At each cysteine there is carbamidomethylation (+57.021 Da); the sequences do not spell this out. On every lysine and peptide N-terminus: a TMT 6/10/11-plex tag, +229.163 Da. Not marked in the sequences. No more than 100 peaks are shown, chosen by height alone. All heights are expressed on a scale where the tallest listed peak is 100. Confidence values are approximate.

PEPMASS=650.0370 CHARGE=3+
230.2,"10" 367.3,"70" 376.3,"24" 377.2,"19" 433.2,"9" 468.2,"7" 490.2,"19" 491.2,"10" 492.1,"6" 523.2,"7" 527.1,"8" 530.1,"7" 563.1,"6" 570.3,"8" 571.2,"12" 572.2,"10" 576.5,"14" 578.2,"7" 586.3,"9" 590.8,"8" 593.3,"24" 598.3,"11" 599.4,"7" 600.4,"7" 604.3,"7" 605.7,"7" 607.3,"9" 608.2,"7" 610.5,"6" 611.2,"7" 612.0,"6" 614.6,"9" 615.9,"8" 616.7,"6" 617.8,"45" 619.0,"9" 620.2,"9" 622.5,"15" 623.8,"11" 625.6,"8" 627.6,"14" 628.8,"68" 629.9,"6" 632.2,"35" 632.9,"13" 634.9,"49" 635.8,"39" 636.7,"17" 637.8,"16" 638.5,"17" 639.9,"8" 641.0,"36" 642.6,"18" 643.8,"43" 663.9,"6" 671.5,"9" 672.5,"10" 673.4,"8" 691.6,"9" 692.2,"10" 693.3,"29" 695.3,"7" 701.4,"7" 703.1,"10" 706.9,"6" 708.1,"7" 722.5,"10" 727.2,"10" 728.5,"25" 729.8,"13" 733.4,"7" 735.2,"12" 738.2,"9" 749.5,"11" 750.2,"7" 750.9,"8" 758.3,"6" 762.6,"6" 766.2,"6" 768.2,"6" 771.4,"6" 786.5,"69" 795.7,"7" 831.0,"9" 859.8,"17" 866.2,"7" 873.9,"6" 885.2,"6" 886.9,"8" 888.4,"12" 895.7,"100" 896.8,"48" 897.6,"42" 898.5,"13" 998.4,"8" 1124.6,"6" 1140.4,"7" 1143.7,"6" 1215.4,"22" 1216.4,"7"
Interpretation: FWTAMFSDKK
Estimated confidence: 0.99
PTMs: only the fixed ones | Error: -0.3 ppm | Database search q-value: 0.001 | Protein's organism: Mus musculus | Order not shown by the fragments: T3-A4, M5-D8
Matched peaks: y1 (376.3); y2 (733.4); y2(2+) (367.3); y6(2+) (607.3); y8(2+) (693.3); y9(2+) (786.5); b2 (563.1); b4 (735.2); b8 (1215.4); b8+i (1216.4)

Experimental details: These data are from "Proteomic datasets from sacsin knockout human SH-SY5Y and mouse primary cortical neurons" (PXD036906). Taxon: Mus musculus. Proteolysis was carried out with trypsin. Fragmented using CID. Expect fragment mass errors of up to 0.5 m/z.